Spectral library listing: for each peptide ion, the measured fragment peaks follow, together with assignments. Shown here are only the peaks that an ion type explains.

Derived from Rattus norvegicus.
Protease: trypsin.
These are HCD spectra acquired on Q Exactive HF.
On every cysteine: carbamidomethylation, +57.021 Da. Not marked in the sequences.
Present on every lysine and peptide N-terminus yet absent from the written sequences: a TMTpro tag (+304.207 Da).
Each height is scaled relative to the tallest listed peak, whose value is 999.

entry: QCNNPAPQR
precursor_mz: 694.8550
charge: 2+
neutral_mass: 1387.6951
MZ: [158.092, 175.119, 286.151, 305.214, 383.204, 389.124, 400.231, 405.278, 433.273, 551.294, 568.320, 593.304, 665.335, 682.363, 707.346, 779.376, 796.406, 804.361, 821.389, 956.434]
RelativeIntensity: [142, 728, 119, 862, 999, 131, 432, 128, 345, 186, 735, 89, 230, 239, 186, 166, 110, 92, 399, 165]
label: ["y1-NH3", "y1", "y2-NH3", "cleaved tag", "y3-NH3", "int. CNN", "y3", "a1", "b1", "y5-NH3", "y5", "b2", "y6-NH3", "y6", "b3", "y7-NH3", "y7", "b4-NH3", "b4", "y8"]
Posterior probability: 99%

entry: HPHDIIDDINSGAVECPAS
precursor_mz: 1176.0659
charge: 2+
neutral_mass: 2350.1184
MZ: [141.102, 169.097, 177.087, 202.082, 216.098, 229.118, 235.119, 256.129, 258.091, 259.103, 272.070, 274.139, 290.080, 305.214, 329.128, 330.140, 350.146, 389.148, 414.278, 416.159, 434.170, 442.273, 463.229, 576.314, 648.391, 676.385, 680.862, 691.341, 728.878, 737.883, 772.394, 781.401, 791.411, 800.905, 809.910, 845.429, 904.495, 1017.581, 1132.607, 1247.635, 1360.717]
RelativeIntensity: [212, 379, 50, 50, 44, 71, 106, 107, 71, 55, 49, 517, 97, 138, 225, 81, 151, 47, 363, 75, 171, 999, 73, 59, 45, 97, 189, 72, 61, 168, 82, 55, 297, 188, 127, 91, 116, 69, 59, 104, 48]
label: ["int. PA-CO", "int. PA", "y2", "int. NS", "int. SGA", "int. DI", "int. PH", "y3-H2O", "int. CP", "int. NSG", "int. EC-H2O", "y3", "int. EC", "cleaved tag", "int. CPA", "int. NSGA", "int. PHD", "int. VEC", "a1", "y4-H2O", "y4", "b1", "int. PHDI", "int. PHDII", "a3", "b3", "b9^2", "int. PHDIID", "b10-H2O^2", "b10^2", "b11-H2O^2", "b11^2", "b4", "b12-H2O^2", "b12^2", "b13^2", "b5", "b6", "b7", "b8", "b9"]
Posterior probability: 99%

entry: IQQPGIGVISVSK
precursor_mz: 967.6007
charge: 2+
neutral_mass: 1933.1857
MZ: [155.082, 257.124, 268.165, 270.181, 305.214, 325.187, 390.303, 418.298, 424.255, 451.320, 518.362, 537.339, 538.352, 546.357, 637.420, 646.421, 674.416, 706.441, 724.453, 828.489, 837.538, 913.580, 936.606, 941.574, 993.628, 998.596, 1097.664, 1163.730, 1260.786]
RelativeIntensity: [89, 63, 70, 35, 504, 173, 610, 999, 190, 316, 88, 80, 513, 752, 156, 202, 671, 41, 373, 138, 163, 97, 69, 103, 160, 104, 72, 37, 191]
label: ["int. PG", "int. QQ", "int. PGI", "int. IGV", "cleaved tag", "int. PGIG", "a1", "b1", "int. PGIGV", "y1", "a2", "int. PGIGVI", "y2", "b2", "y3", "a3", "b3", "y4-H2O", "y4", "b5", "y5", "a6", "y6", "b6", "y7", "b7", "b8", "y9", "y10"]
Posterior probability: 99%

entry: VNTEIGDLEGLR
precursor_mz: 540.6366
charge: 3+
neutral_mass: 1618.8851
MZ: [143.118, 158.092, 171.113, 175.119, 243.134, 271.177, 286.140, 300.155, 305.214, 328.198, 345.224, 376.288, 404.283, 474.267, 518.326, 587.351, 591.379, 601.363, 619.374, 702.379, 720.421, 748.416, 759.399, 872.483]
RelativeIntensity: [145, 300, 116, 641, 105, 95, 186, 130, 534, 118, 527, 284, 999, 212, 690, 638, 152, 329, 488, 144, 185, 520, 733, 252]
label: ["int. IG-CO", "y1-NH3", "int. IG", "y1", "int. EI", "y2-NH3", "int. IGD", "int. EIG", "cleaved tag", "y3-NH3", "y3", "a1", "b1", "y4", "b2", "y5", "a3", "b3-H2O", "b3", "y6", "a4", "b4", "y7", "y8"]
Posterior probability: 99%

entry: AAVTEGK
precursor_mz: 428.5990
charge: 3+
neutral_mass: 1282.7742
MZ: [305.214, 376.252, 451.320, 508.341, 518.362, 546.357, 629.394, 637.384, 647.405, 738.431]
RelativeIntensity: [871, 43, 999, 137, 234, 489, 200, 341, 65, 53]
label: ["cleaved tag", "b1", "y1", "y2", "a3", "b3", "b4-H2O", "y3", "b4", "y4"]
Posterior probability: 99%